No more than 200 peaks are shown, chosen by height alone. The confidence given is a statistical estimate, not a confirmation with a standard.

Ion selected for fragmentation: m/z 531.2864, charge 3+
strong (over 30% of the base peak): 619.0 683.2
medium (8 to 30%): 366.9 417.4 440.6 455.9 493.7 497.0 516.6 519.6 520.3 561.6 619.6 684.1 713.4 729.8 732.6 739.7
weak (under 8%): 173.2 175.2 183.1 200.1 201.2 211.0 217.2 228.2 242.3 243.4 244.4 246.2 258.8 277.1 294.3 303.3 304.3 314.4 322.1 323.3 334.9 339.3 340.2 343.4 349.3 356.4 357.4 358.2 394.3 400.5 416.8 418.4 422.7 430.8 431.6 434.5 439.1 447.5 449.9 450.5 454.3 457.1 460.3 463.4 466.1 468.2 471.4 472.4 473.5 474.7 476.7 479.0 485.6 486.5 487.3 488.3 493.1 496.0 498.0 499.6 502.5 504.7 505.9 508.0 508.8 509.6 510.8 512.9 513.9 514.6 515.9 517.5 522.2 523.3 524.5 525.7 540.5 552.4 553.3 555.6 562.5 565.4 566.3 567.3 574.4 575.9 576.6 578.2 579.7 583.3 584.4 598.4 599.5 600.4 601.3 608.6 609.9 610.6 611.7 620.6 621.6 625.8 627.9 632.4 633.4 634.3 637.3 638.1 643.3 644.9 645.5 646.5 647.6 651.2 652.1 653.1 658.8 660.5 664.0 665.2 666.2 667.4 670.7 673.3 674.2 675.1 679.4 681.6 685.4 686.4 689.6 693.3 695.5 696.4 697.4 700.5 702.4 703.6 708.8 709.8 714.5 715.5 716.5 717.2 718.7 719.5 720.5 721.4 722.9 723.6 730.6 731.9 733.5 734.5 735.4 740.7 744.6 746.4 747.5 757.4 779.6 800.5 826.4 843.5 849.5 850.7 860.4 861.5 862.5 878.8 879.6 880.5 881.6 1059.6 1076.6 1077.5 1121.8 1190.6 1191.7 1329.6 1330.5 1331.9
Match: NLKDELFSEVNKR [0.99]
Modifications: none | Calculated mass: 1590.8366 Da | Explained intensity: 49% | Cleavages seen: 9 of 12 | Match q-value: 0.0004 | Measured neutral mass: 1590.837 Da | Order taken from the database: S8-E9, N11-R13
Fragment matches: b2 (228.2), y4²⁺ (258.8), y6²⁺ (366.9), y3 (417.4), y3 M+1 (418.4), y7²⁺ (440.6), y11³⁺ (455.9), b4 (471.4), b4 M+1 (472.4), y12³⁺ (493.7), y8²⁺ (497.0), y4 (516.6), y4 M+1 (517.5), y9²⁺ (561.6), b5 (600.4), b5 M+1 (601.3), y10²⁺ (619.0), y11²⁺ (683.2), b6-NH3 (696.4), b6-NH3 M+1 (697.4), b6 (713.4), y6 (732.6), y6 M+1 (733.5), y12²⁺ (739.7), b7 (860.4), y7 (879.6), y7 M+1 (880.5)

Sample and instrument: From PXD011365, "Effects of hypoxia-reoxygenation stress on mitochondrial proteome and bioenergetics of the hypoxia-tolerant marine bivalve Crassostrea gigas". The material is from Magallana gigas. Sample details: material: gill mitochondria. Digestion was done with trypsin. Fragmentation type: CID. Low-resolution MS/MS; allow 0.5 m/z on fragment masses.